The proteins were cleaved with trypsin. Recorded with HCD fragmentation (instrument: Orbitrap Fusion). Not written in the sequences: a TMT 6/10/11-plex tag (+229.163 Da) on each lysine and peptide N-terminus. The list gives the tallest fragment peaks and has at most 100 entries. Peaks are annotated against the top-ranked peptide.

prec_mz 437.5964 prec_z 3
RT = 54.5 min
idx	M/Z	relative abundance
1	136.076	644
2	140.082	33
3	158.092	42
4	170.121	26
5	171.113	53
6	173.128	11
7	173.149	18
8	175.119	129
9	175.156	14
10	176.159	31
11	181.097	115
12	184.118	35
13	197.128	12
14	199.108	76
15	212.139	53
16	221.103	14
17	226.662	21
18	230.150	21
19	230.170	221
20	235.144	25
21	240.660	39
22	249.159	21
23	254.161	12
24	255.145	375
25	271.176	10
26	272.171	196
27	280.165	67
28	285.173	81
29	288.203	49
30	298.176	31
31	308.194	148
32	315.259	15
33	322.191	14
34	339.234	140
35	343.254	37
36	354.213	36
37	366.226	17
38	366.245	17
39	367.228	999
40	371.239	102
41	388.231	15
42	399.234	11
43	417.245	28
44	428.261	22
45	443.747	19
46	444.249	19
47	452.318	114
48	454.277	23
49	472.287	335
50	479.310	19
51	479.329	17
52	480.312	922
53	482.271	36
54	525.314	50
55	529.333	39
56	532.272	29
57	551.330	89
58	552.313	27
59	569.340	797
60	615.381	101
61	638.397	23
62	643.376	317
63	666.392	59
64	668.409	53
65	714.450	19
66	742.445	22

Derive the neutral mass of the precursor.
Taking the proton mass 1.00728 off the m/z and then multiplying by 3 gives 1309.767 Da.

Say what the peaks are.
y1+ 175.119, y2+ 272.171, y3+ 371.239, y4+ 472.287, y5+ 569.340, y5++ 285.173, y6+ 668.409, b1+ 367.228, b1++ 184.118, b2+ 480.312, b2++ 240.660, b3+ 643.376, b3++ 322.191, b4+ 742.445, y1-NH3+ 158.092, y2-H2O+ 254.161, y2-NH3+ 255.145, y3-NH3+ 354.213, y4-H2O+ 454.277, y5-H2O+ 551.330, y5-NH3+ 552.313, a1+ 339.234, a2+ 452.318, a3+ 615.381, a4+ 714.450, internal-PT-CO 171.113, internal-PT-H2O 181.097, internal-VP 197.128, internal-PT 199.108, internal-VPT-H2O 280.165, internal-VPT 298.176, Imm-Y 136.076, intact tag 230.170

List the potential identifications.
HLYVPTVPR
Estimated confidence: 99%

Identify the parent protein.
transketolase (Tkt, Q9VHN7), residues 590 to 598.

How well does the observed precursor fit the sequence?
The m/z should be 437.5976 in theory, so the error is -2.7 ppm.

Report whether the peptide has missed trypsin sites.
None present.

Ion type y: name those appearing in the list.
y1, y2, y3, y4, y5 and y6.